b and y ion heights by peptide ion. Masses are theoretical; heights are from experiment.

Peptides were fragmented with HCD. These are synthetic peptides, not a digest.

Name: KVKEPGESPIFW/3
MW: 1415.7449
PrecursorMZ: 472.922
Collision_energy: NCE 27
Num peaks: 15
205.0972 100 y1
228.1707 4 b2
352.1656 51 y2
356.2656 2 b3
384.7162 1 b7^2+
428.2322 11 b8^2+
476.7585 61 b9^2+
485.3082 11 b4
533.3006 67 b10^2+
582.3610 2 b5
606.8348 35 b11^2+
639.3824 1 b6
768.4250 10 b7
855.4570 17 b8
1065.5939 20 b10

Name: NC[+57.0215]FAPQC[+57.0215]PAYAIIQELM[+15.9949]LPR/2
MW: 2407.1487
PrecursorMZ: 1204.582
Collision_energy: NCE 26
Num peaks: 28
175.1190 1 y1
272.1717 15 y2
275.0808 13 b2
385.2558 6 y3
422.1493 24 b3
493.1864 30 b4
532.2912 6 y4
645.3752 5 y5
718.2977 4 b6
774.4178 5 y6
845.9364 1 y14^2+
878.3284 13 b7
902.4764 14 y7
958.4921 100 y16^2+
994.0106 19 y17^2+
1015.5605 14 y8
1046.4182 2 b9
1067.5448 7 y18^2+
1128.6445 7 y9
1199.6816 10 y10
1209.4816 3 b10
1280.5187 3 b11
1362.7450 5 y11
1393.6028 3 b12
1506.6868 3 b13
1530.8348 17 y13
1690.8655 3 y14
1915.9768 5 y16

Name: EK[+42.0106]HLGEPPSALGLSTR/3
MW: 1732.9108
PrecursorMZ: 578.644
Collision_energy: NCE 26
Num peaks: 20
323.6978 4 y6^2+
363.1987 6 y3
417.2112 16 b7^2+
437.2143 4 b3
451.2587 13 y9^2+
465.7376 13 b8^2+
476.2827 10 y4
499.7851 68 y10^2+
509.2536 15 b9^2+
533.3042 100 y5
544.7722 26 b10^2+
601.3142 15 b11^2+
629.8250 4 b12^2+
646.3882 30 y6
717.4254 5 y7
736.3624 46 b6
804.4574 19 y8
833.4152 5 b7
901.5101 20 y9
1088.5371 13 b10

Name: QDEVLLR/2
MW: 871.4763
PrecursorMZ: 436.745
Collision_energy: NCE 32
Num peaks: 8
175.1190 48 y1
244.0928 6 b2
288.2030 43 y2
373.1354 3 b3
401.2871 100 y3
500.3555 46 y4
629.3981 43 y5
744.4250 24 y6

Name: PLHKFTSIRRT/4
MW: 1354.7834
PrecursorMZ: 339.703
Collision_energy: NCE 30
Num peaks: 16
120.0655 4 y1
174.6051 5 b3^2+
211.1441 10 b2
238.6526 8 b4^2+
273.1795 2 y4^2+
276.1666 11 y2
312.1868 2 b5^2+
316.6956 30 y5^2+
348.2030 8 b3
367.2194 51 y6^2+
382.5561 80 y9^3+
420.2508 19 y10^3+
440.7536 100 y7^2+
504.8011 93 y8^2+
573.3306 18 y9^2+
632.3839 3 y5

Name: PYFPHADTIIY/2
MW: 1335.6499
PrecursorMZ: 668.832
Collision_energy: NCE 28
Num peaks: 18
182.0812 36 y1
261.1234 12 b2
295.1652 39 y2
357.1739 1 b6^2+
408.1918 6 b3
414.6874 6 b7^2+
465.2112 58 b8^2+
521.7533 32 b9^2+
578.2953 8 b10^2+
642.3035 4 b5
713.3406 7 b6
828.3675 7 b7
832.4199 2 y7
929.4152 35 b8
1042.4993 100 b9
1076.5411 5 y9
1155.5834 25 b10
1239.6045 3 y10

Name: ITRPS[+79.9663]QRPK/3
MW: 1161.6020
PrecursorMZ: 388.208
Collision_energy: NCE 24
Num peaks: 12
147.1128 1 y1
186.1237 1 b3^2+
215.1390 3 b2
244.1656 4 y2
264.6663 3 y4^2+
371.2401 3 b3
400.2667 1 y3
460.2291 1 b7^2+
474.7424 12 y7^2+
525.2662 100 y8^2+
528.3253 2 y4
792.3764 2 y6

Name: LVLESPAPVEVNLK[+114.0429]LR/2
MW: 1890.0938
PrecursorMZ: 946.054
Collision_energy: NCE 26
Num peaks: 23
175.1190 12 y1
213.1598 19 b2
288.2030 3 y2
326.2438 14 b3
455.2864 14 b4
530.3409 4 y3
542.3184 22 b5
591.3537 18 y9^2+
626.8723 4 y10^2+
639.3712 3 b6
675.3986 40 y11^2+
710.4083 17 b7
718.9146 27 y12^2+
757.4679 9 y5
783.4359 9 y13^2+
839.9780 28 y14^2+
856.5363 8 y6
985.5789 12 y7
1181.7001 68 y9
1252.7372 9 y10
1349.7899 100 y11
1436.8220 27 y12
1565.8646 9 y13

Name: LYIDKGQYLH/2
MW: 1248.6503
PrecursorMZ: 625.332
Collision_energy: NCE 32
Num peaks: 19
156.0768 100 y1
269.1608 15 y2
277.1547 54 b2
373.2032 16 y6^2+
430.7167 10 y7^2+
432.2242 11 y3
487.2587 22 y8^2+
505.2657 4 b4
560.2827 10 y4
568.7904 29 y9^2+
617.3042 30 y5
633.3607 3 b5
745.3992 25 y6
818.4407 19 b7
860.4261 44 y7
973.5101 41 y8
981.5040 13 b8
1094.5880 6 b9
1136.5735 4 y9

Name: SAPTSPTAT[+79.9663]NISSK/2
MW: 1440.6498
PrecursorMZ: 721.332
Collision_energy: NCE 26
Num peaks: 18
147.1128 1 y1
159.0764 3 b2
234.1448 2 y2
256.1292 3 b3
321.1768 7 y3
357.1768 2 b4
444.2089 4 b5
499.7314 5 y9^2+
543.2474 6 y10^2+
548.3038 4 y5
642.3093 100 b7
677.8162 2 y13^2+
713.3464 5 b8
729.3179 2 y6
998.4554 32 y9
1085.4874 13 y10
1186.5352 7 y11
1283.5879 3 y12

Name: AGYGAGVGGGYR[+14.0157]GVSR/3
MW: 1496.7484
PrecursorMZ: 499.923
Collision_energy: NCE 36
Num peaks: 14
129.0659 4 b2
175.1190 5 y1
292.1292 2 b3
349.1506 4 b4
418.2408 3 y4
433.2356 2 y8^2+
461.7463 24 y9^2+
511.2805 9 y10^2+
539.7913 47 y11^2+
575.3098 32 y12^2+
603.8206 100 y13^2+
685.3522 9 y14^2+
713.8629 13 y15^2+
922.4854 2 y9

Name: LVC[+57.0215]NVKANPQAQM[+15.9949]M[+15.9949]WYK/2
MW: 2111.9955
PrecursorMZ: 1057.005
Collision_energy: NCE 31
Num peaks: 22
147.1128 25 y1
213.1598 23 b2
310.1761 46 y2
373.1904 46 b3
487.2333 77 b4
496.2554 43 y3
586.3018 82 b5
643.2908 18 y4
662.3455 22 b12^2+
714.3967 12 b6
764.3578 11 y12^2+
785.4338 83 b7
790.3262 15 y5
899.4767 100 b8
918.3848 14 y6
950.9288 14 y15^2+
989.4219 25 y7
1124.5881 14 b10
1195.6252 17 b11
1214.5333 83 y9
1328.5762 28 y10
1527.7083 38 y12

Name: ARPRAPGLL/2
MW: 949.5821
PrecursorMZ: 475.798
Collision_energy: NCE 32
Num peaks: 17
132.1019 21 y1
228.1455 21 b2
241.1533 10 b4^2+
245.1860 9 y2
276.6719 7 b5^2+
325.1983 3 b3
353.7090 12 b7^2+
362.2292 3 y7^2+
399.2602 12 y4
410.2510 12 b8^2+
440.2798 5 y8^2+
470.2973 3 y5
481.2994 5 b4
552.3365 5 b5
626.3984 3 y6
706.4107 2 b7
723.4512 100 y7